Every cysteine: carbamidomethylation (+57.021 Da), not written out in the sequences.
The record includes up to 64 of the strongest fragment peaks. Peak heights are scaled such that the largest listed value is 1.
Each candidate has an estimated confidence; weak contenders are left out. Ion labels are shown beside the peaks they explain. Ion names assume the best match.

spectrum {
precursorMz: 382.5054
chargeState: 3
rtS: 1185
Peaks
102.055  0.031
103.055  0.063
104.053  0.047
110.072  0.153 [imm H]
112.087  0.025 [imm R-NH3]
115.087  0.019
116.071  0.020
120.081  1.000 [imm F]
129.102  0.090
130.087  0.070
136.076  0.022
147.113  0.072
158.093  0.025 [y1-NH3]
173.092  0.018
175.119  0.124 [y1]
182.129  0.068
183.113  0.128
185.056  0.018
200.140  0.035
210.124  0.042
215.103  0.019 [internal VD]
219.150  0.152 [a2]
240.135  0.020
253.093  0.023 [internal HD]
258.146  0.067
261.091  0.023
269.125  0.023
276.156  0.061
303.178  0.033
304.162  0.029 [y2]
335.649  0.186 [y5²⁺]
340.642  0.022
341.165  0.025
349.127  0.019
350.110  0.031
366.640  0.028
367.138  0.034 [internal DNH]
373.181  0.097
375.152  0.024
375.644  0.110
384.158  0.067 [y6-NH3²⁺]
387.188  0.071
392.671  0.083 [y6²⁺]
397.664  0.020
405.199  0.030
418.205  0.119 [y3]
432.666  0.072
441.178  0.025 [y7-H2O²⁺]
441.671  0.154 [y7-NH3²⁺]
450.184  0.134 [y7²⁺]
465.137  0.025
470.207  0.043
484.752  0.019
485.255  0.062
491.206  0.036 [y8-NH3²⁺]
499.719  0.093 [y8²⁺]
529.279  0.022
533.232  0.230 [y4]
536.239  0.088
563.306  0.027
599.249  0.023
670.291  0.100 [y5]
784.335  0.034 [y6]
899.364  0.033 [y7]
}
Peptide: FVDNHDNQ[+0.9840]R
Reliability: leaning, 80%
Alternative assignments: FVDNHDN[+0.9840]QR, doubtful, 15%
Neutral mass: 1144.494 Da

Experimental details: This one is from Homo sapiens. Sample conditions: material: stimulated saliva; extract: LysC and trypsin digest; method: nano-LC C18 reversed phase, Q Exactive HF, top12 DDA HCD. Fragmentation method: HCD.